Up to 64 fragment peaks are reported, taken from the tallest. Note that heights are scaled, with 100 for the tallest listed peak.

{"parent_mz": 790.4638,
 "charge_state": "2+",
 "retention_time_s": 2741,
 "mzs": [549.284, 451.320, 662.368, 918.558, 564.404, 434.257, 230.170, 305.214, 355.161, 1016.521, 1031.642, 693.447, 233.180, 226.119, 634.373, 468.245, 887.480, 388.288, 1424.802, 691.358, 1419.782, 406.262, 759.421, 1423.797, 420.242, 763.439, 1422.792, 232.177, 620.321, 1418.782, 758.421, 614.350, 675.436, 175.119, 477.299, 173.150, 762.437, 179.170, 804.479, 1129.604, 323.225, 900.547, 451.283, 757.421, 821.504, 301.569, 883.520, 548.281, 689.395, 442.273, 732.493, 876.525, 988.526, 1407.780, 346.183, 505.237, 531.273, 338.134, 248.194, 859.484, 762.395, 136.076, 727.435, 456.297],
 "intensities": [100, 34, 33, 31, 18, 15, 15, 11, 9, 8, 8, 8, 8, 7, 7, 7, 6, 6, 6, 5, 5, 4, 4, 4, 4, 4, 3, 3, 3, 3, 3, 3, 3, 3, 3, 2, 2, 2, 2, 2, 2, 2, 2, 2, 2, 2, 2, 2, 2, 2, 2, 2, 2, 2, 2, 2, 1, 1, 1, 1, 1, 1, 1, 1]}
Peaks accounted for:
451.320 → y1
564.404 → y2
693.447 → y3
821.504 → y4
918.558 → y5
1031.642 → y6
434.257 → b1
549.284 → b2
662.368 → b3
759.421 → b4
887.480 → b5
1016.521 → b6
1129.604 → b7
675.436 → y3-H2O
804.479 → y4-NH3
900.547 → y5-H2O
531.273 → b2-H2O
406.262 → a1
634.373 → a3
859.484 → a5
988.526 → a6
226.119 → PQ internal
355.161 → PQE internal
468.245 → LPQE internal
305.214 → whole tag
Top candidate: (tmtpro)-EDLPQELK(tmtpro)
Certainty: 99%
Lower-ranked matches: none
Formula: C58[13C]14H120N12[15N]4O22 | Precursor mass error: +1.0 ppm | Share of listed intensity explained: 74% | Backbone bonds with an ion: 7 of 7 | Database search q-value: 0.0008 | Observed mass: 1578.913 Da

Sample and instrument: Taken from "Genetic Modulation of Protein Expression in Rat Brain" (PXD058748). Sample source (organism): Rattus norvegicus. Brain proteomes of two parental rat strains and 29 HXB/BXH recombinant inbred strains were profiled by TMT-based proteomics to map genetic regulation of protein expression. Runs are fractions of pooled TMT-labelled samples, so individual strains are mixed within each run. Sample conditions: material: whole brain. Proteolysis: trypsin. Precursors were fragmented using HCD; instrument: Orbitrap Fusion.